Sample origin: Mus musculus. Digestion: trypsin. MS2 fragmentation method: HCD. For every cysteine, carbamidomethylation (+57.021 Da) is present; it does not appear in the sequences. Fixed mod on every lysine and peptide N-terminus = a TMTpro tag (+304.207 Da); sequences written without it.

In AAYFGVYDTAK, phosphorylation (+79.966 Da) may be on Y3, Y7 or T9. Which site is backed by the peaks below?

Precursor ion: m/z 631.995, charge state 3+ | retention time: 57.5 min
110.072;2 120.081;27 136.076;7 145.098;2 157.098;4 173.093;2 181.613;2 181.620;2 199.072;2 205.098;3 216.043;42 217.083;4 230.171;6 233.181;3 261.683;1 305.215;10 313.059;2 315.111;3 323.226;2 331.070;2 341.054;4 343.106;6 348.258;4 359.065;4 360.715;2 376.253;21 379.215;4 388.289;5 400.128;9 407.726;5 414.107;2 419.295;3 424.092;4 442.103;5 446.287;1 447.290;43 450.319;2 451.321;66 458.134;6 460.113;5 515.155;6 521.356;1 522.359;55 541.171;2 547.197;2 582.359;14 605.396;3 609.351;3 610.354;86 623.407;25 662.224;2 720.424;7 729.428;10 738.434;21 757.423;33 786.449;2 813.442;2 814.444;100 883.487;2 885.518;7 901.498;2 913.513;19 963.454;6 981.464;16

Site = Y7; peptide = AAYFGVY(ph)DTAK. Fits Y7, not T9: y3 at 623.407 and y4 at 738.434. Take b3 at 610.354, b4 at 757.423 and b5 at 814.444: this evidence fits Y7 and not Y3.

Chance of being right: 98%
Marked peaks:
m/z 120.081: immonium F
m/z 136.076: immonium Y
m/z 145.098: int. TA-CO
m/z 157.098: int. GV
m/z 173.093: int. TA
m/z 199.072: int. DT-H2O
m/z 205.098: int. FG
m/z 216.043: immonium Y(ph)
m/z 217.083: int. DT
m/z 261.683: y2^2+
m/z 305.215: cleaved tag
m/z 315.111: int. VY(ph)-CO
m/z 331.070: int. Y(ph)D-CO
m/z 343.106: int. VY(ph)
m/z 348.258: a1
m/z 359.065: int. Y(ph)D
m/z 360.715: y4-H2O^2+
m/z 376.253: b1
m/z 400.128: int. GVY(ph)
m/z 419.295: a2
m/z 442.103: int. Y(ph)DT-H2O
m/z 447.290: b2
m/z 451.321: y1
m/z 458.134: int. VY(ph)D
m/z 460.113: int. Y(ph)DT
m/z 515.155: int. GVY(ph)D
m/z 522.359: y2
m/z 547.197: int. FGVY(ph)
m/z 582.359: a3
m/z 605.396: y3-H2O
m/z 610.354: b3
m/z 623.407: y3
m/z 720.424: y4-H2O
m/z 729.428: a4
m/z 738.434: y4
m/z 757.423: b4
m/z 786.449: a5
m/z 814.444: b5
m/z 885.518: a6
m/z 913.513: b6
m/z 963.454: y5-H2O
m/z 981.464: y5